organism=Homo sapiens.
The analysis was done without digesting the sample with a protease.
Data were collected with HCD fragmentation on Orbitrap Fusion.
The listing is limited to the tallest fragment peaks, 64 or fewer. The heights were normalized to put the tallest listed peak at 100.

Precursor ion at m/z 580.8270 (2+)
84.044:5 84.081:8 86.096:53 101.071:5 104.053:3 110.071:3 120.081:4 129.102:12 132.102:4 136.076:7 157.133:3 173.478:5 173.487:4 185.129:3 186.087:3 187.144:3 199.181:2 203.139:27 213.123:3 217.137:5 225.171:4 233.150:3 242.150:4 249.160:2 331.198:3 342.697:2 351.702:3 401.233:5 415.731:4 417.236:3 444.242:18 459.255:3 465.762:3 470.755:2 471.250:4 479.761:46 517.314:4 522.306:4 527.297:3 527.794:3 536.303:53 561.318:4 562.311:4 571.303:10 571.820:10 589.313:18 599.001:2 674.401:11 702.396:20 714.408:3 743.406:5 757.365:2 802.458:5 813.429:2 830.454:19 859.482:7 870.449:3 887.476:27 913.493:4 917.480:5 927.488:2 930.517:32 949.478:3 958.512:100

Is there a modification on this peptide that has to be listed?
No, there is none to report.

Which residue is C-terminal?
Alanine [A].

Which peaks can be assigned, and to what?
y2 203.139; y4 331.198; y5 459.255; b3 401.233; b5 589.313; b6 702.396; b6++ 351.702; b7 830.454; b7++ 415.731; b8 887.476; b8++ 444.242; b9 958.512; b9++ 479.761; b10++ 536.303; y2-H2O 185.129; b5-H2O 571.303; b6-H2O++ 342.697; b7-NH3 813.429; b8-NH3 870.449; b9-H2O++ 470.755; b9-NH3++ 471.250; b10-H2O++ 527.297; b10-NH3++ 527.794; a5 561.318; a6 674.401; a7 802.458; a8 859.482; a9 930.517; precursor-H2O++ 571.820; internal QG 186.087; internal LQ 242.150; immonium Q-NH3 84.044; immonium L/I 86.096; immonium Q 101.071; immonium M 104.053

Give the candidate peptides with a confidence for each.
RIMSTLQGALA, 99%
Probable second peptide in the scan: KLFGAPEPSTI, 2+, precursor 580.32. Ions: y1 132.102; y2 233.150; y4 417.236; b5 517.314; b7 743.406; b9 927.488